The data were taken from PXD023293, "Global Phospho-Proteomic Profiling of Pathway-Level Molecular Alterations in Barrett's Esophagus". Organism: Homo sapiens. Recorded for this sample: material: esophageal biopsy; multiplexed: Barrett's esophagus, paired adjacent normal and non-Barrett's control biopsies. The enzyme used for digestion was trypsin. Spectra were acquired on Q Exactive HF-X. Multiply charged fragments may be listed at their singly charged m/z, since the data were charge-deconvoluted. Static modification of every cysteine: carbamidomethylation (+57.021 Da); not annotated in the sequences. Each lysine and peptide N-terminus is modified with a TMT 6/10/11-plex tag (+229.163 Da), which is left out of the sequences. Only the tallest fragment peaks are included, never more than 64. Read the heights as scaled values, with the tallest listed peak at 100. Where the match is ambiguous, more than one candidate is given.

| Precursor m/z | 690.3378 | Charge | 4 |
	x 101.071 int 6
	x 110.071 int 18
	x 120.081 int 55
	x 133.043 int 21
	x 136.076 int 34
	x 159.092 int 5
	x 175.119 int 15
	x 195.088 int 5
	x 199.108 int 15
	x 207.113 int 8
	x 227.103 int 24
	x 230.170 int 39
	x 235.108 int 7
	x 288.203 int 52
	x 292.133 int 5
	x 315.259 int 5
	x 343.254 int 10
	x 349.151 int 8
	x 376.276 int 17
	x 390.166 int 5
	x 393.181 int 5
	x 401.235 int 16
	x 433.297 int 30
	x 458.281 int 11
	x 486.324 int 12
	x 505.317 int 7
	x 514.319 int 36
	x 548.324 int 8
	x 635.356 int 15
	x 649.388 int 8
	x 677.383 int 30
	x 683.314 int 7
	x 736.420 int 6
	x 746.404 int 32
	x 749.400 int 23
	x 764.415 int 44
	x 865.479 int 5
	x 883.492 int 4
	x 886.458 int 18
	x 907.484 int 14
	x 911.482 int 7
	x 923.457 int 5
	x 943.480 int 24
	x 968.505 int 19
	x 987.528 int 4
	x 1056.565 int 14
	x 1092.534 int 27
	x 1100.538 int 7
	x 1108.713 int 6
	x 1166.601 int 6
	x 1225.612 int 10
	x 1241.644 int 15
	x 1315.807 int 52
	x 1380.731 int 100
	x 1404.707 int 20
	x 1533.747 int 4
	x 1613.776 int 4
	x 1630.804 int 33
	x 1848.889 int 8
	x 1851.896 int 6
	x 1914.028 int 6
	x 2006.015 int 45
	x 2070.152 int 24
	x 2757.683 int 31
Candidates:
* GNLYSFGCPEYGQLGHNSDGK (high)
Modified residues: only the fixed ones | Formula: C115[13C]8H182N30[15N]2O38S | Calculated monoisotopic mass: 2757.3223 Da | Precursor mass error: -0.1 ppm | Matched intensity: 59% | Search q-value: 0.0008 | Organism: Homo sapiens | Measured neutral mass: 2757.322 Da | Stretches of unproven order: G1-N2, G12-Q13
Marked peaks: F immonium 120.081; b5 764.415; intact tag 230.170; b3 514.319; Y immonium 136.076; y13 1630.804; b5-H2O 746.404; y2 433.297; b4 677.383; y7 943.480; int PE 227.103; y5 749.400; C(cam) immonium 133.043; y11 1404.707; b7 968.505; H immonium 110.071; y6 886.458; y1 376.276; b2 401.235; y4 635.356; y10 1241.644; int PE-CO 199.108; y8 1056.565; a3 486.324; a4 649.388; int YGQ 349.151; int SF-CO 207.113; y3 548.324; b6 911.482; int SF 235.108; Q immonium 101.071; a5 736.420; int GH 195.088; int PEY 390.166; a6 883.492; y13-NH3 1613.776; y12 1533.747